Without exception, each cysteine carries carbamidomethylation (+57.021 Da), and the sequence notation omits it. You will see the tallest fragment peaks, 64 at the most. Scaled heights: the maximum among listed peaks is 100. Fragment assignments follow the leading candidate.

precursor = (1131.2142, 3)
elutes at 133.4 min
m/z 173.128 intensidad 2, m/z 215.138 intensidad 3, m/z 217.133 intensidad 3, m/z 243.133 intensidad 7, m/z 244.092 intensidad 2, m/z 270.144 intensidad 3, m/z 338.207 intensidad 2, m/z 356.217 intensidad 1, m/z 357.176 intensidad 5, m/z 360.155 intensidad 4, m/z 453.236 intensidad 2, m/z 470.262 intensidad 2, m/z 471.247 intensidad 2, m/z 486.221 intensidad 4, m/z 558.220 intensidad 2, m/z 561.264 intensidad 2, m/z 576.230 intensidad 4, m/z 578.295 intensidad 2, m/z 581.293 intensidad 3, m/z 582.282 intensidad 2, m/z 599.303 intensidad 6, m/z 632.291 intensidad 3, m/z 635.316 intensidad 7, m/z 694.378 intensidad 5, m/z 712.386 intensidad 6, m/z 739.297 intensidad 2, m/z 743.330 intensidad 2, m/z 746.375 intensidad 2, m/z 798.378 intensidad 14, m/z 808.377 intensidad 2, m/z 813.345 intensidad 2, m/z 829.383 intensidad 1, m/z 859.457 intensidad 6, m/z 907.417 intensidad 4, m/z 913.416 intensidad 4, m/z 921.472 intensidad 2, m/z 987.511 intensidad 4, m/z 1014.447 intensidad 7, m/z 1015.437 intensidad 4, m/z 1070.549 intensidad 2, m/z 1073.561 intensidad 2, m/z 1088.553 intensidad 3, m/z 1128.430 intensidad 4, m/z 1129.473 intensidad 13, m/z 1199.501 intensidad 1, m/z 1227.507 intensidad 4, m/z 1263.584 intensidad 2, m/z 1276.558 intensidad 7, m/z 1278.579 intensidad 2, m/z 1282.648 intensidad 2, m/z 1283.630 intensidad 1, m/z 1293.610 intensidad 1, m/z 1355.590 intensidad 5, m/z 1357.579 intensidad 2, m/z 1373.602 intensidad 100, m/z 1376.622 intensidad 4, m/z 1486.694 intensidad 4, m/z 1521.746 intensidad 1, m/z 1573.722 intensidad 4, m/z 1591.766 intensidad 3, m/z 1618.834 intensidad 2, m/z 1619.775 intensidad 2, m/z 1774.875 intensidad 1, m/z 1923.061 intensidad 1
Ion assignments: {"215.138": "a2", "243.133": "b2", "244.092": "int DQ", "338.207": "b3-H2O", "356.217": "b3", "357.176": "int IDQ", "360.155": "int PFD", "453.236": "b4-H2O", "470.262": "int LIDQ", "471.247": "b4", "561.264": "y4-NH3", "576.230": "int PFDTD", "578.295": "y4", "581.293": "b5-H2O", "582.282": "b5-NH3", "599.303": "b5", "635.316": "y5", "694.378": "b6-H2O", "712.386": "b6", "739.297": "int PFDTDY", "798.378": "y6", "859.457": "b7", "913.416": "y7", "987.511": "b8", "1014.447": "y8", "1070.549": "b9-H2O", "1088.553": "b9", "1129.473": "y9", "1276.558": "y10", "1355.590": "y11-H2O", "1373.602": "y11", "1486.694": "y12", "1573.722": "y13"}
Proposed peptides:
#1 ELIDQLFQTTTDNVSISIPFDTDYGW(diox)NVK (0.85)
#2 none of these (0.15)
Chemical formula: C152H227N35O53
Mass error: +1.9 ppm
Backbone bonds with an ion: 18 of 28
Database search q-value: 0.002
Organism: Staphylococcus aureus
Observed mass: 3390.621 Da

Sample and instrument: The biological material was derived from Staphylococcus aureus. The digestion used trypsin. Instrument | Orbitrap Fusion Lumos.